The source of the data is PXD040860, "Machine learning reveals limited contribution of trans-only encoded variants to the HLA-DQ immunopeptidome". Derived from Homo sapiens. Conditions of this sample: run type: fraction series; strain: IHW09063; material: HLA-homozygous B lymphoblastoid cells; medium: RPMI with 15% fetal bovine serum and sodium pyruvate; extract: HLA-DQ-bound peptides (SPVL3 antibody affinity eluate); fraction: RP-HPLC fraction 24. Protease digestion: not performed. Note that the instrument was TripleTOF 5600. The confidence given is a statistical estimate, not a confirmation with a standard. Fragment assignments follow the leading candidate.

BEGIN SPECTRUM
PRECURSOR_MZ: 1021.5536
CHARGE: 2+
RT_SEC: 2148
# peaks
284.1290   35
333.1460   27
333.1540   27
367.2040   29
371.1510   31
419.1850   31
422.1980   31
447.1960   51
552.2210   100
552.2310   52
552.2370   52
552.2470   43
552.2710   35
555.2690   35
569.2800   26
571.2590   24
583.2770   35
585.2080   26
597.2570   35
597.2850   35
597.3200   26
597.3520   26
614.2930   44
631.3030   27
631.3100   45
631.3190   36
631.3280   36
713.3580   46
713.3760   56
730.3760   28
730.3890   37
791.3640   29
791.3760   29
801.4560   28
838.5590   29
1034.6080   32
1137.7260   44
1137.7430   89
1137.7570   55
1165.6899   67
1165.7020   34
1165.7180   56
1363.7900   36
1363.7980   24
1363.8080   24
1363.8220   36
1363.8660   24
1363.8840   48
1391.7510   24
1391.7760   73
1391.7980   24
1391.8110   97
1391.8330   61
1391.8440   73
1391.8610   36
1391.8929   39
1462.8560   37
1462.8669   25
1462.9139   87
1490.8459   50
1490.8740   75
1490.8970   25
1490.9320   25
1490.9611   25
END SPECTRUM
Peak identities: y5 = 552.2310, b10 = 1165.7020, b12 = 1391.7980, b13 = 1490.8740, b3-NH3 = 367.2040, b9-H2O = 1034.6080, a12 = 1363.8080, a13 = 1462.8669
Ranking: {"NRLLLQQVSLPEVPGEYS": 0.60}
Precursor neutral mass: 2041.093 Da